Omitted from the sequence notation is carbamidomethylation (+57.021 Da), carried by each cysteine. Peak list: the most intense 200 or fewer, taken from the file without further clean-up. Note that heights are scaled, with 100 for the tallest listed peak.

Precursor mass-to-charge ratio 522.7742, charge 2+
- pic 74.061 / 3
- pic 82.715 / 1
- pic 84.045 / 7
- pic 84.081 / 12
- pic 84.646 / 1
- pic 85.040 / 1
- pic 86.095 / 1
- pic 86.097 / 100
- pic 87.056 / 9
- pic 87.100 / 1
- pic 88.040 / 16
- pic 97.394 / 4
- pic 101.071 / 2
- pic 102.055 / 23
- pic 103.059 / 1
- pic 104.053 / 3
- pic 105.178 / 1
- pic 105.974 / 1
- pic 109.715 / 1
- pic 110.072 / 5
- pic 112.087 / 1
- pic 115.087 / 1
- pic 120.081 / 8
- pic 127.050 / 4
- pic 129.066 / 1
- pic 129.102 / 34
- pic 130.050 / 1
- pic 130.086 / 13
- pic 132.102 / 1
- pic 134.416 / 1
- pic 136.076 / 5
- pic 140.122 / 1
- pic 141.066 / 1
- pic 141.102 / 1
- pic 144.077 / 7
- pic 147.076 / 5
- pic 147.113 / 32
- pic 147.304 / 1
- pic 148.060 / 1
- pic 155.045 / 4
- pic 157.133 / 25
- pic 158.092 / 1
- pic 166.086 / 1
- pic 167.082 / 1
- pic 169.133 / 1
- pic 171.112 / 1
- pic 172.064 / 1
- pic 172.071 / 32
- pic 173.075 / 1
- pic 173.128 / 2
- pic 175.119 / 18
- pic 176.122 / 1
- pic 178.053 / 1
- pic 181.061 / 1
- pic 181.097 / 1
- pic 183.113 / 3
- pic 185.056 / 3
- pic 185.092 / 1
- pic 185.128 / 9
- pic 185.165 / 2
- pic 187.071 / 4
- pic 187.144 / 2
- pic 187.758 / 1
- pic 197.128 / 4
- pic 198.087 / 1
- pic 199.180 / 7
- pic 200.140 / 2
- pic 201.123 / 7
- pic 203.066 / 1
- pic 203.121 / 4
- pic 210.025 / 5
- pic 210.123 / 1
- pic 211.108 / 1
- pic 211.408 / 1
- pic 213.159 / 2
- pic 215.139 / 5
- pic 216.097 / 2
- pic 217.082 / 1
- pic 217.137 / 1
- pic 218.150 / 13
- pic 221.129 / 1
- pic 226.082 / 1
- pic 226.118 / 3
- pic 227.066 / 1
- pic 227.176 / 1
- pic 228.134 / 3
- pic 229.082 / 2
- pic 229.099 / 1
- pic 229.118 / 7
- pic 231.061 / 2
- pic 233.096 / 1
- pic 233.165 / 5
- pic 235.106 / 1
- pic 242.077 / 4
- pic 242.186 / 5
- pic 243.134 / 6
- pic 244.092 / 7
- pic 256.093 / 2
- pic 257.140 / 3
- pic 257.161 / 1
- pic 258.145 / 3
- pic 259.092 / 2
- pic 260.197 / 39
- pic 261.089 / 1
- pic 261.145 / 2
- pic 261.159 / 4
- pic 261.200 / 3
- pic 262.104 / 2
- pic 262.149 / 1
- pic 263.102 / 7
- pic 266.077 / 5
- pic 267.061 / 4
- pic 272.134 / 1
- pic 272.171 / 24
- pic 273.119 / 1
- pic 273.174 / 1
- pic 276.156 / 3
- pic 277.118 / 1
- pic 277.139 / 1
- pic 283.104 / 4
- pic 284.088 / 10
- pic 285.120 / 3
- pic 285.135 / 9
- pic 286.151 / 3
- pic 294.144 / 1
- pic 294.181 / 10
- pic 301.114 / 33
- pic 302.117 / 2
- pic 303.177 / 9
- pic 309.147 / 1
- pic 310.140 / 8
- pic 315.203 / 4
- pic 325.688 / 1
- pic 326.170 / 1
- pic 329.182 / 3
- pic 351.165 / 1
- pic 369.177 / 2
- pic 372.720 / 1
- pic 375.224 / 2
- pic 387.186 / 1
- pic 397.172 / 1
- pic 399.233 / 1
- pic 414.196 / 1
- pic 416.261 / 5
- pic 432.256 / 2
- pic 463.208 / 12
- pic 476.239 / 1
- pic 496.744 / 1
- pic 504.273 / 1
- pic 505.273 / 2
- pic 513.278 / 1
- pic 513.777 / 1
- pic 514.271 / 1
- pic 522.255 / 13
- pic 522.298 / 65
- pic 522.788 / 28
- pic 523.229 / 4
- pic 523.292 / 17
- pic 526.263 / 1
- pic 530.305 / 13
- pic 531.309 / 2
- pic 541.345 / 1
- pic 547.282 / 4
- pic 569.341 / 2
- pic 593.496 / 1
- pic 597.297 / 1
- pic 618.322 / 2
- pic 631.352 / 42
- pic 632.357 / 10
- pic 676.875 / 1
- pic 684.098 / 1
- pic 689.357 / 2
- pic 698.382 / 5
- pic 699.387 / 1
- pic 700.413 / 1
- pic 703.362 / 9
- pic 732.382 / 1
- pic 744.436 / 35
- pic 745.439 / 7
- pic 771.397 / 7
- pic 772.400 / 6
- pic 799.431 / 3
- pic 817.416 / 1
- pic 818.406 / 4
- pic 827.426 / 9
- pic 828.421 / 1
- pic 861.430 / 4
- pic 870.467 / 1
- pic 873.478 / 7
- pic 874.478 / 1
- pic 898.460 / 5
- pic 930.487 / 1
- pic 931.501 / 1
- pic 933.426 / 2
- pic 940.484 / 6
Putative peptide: NGEITNLQR [very high, 99%]
Modifications: none | Precursor mass error: -2.0 ppm | Intensity explained: 36% | Protein match: GB1/RHD3-type G domain-containing protein (PLOB_00006634, A0ABN8NDN4) | Order not shown by the fragments: N1-G2
Marked peaks:
| m/z | ion |
|---|---|
| 86.097 | immonium L/I |
| 631.352 | y5+ |
| 744.436 | y6+ |
| 301.114 | b3+ |
| 172.071 | b2+ |
| 102.055 | immonium E |
| 175.119 | y1+ |
| 530.305 | y4+ |
| 632.357 | y5+ isotope |
| 284.088 | b3-NH3+ |
| 303.177 | y2+ |
| 87.056 | a1+ |
| 144.077 | a2+ |
| 745.439 | y6+ isotope |
| 873.478 | y7+ |
| 84.045 | immonium E-H2O |
| 416.261 | y3+ |
| 155.045 | b2-NH3+ |
| 283.104 | b3-H2O+ |
| 329.182 | internal-ITN |
| 257.140 | y4-NH3++ |
| 74.061 | immonium T |
| 286.151 | y2-NH3+ |
| 302.117 | b3+ isotope |
| 101.071 | immonium Q |
| 531.309 | y4+ isotope |
| 874.478 | y7+ isotope |
| 87.100 | immonium L/I isotope |
| 112.087 | immonium R-NH3 |
| 173.075 | b2+ isotope |
| 513.278 | y4-NH3+ |
| 103.059 | immonium E isotope |
| 399.233 | y3-NH3+ |
| 176.122 | y1+ isotope |
| 414.196 | b4+ |
| 273.119 | a3+ |
| 397.172 | b4-NH3+ |
| 372.720 | y6++ |
| 158.092 | y1-NH3+ |

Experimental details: This one is from Porites lobata. Experimental condition: material: coral fragment; extract: host S9 post-mitochondrial protein fraction, tryptic digest. Protease for the digest: trypsin. For these measurements the instrument was Q Exactive and fragmentation was done by HCD.